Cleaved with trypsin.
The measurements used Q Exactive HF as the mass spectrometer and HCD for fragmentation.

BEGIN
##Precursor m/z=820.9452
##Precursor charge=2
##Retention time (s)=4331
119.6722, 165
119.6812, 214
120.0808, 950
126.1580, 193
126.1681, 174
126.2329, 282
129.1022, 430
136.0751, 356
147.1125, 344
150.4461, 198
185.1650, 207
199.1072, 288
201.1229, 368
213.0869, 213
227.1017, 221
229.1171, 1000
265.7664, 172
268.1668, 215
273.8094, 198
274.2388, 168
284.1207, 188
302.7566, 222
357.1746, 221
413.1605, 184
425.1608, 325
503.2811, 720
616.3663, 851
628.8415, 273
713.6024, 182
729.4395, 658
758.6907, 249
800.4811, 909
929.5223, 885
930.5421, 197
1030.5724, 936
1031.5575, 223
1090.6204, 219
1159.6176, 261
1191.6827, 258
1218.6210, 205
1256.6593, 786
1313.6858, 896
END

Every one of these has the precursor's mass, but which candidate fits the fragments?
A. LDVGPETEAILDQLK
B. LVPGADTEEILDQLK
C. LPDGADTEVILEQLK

LDVGPETEAILDQLK, candidate A.

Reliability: firm, 99%
Annotated peaks: {"y1+": 147.1125, "y4+": 503.2811, "y5+": 616.3663, "y6+": 729.4395, "y7+": 800.4811, "y8+": 929.5223, "y9+": 1030.5724, "y10+": 1159.6176, "y11+": 1256.6593, "y11++": 628.8415, "y12+": 1313.6858, "b2+": 229.1171, "y1-H2O+": 129.1022, "a2+": 201.1229, "internal PE-CO": 199.1072, "internal PE": 227.1017, "internal GPE": 284.1207, "internal LDQ": 357.1746}